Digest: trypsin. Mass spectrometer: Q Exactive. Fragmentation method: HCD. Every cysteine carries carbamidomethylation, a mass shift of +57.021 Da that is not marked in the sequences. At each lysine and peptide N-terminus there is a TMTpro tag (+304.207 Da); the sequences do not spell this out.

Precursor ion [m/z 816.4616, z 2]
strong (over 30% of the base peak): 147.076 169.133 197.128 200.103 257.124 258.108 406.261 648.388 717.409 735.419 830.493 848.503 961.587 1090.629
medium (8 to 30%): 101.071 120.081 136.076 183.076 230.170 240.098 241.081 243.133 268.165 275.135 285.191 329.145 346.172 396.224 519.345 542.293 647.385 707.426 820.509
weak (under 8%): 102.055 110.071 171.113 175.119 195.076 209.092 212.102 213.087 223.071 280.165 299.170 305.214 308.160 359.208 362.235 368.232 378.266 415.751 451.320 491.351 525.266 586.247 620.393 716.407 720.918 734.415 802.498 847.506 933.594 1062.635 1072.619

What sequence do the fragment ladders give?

The precursor at m/z 816.4616 with charge 2+ has a neutral mass of 1630.909 Da.

In the y series, reading runs from the C-terminus and begins at water plus a proton (19.018):
y1 147.076: +128.058 = Q
y2 275.135: +128.059 = Q
y3 346.172: +71.037 = A
y5 542.293: +196.121 = a gap that fits P + V (order open)
Mass difference, last y ion to MH+: 1089.62 = residues not identified by this step

b series | from N-terminus | start H+ (1.007):
b1 406.261: +405.254 = T with the terminal +304.21
b2 519.345: +113.084 = L/I
b3 648.388: +129.043 = E
b4 735.419: +87.031 = S
b5 848.503: +113.084 = L/I
b6 961.587: +113.084 = L/I
b7 1090.629: +129.042 = E

These steps get as far as TLESLLE[196.121]AQQ, leaving the gaps open. Leu and Ile weigh the same, so both are written L.

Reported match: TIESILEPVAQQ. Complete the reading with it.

- PV: calculated 196.121, observed 196.121
The whole peptide comes to 1630.910 Da, against 1630.909 measured.

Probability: 0.99
Annotated peaks: 147.076 y1+ | 275.135 y2+ | 346.172 y3+ | 542.293 y5+ | 406.261 b1+ | 519.345 b2+ | 648.388 b3+ | 735.419 b4+ | 848.503 b5+ | 961.587 b6+ | 1090.629 b7+ | 257.124 y2-H2O+ | 258.108 y2-NH3+ | 329.145 y3-NH3+ | 525.266 y5-NH3+ | 717.409 b4-H2O+ | 830.493 b5-H2O+ | 1072.619 b7-H2O+ | 378.266 a1+ | 491.351 a2+ | 620.393 a3+ | 707.426 a4+ | 820.509 a5+ | 933.594 a6+ | 1062.635 a7+ | 169.133 int PV-CO | 171.113 int VA | 197.128 int PV | 200.103 int AQ | 243.133 int IE | 268.165 int PVA | 299.170 int VAQ | 396.224 int PVAQ | 101.071 imm(Q) | 102.055 imm(E) | 305.214 whole tag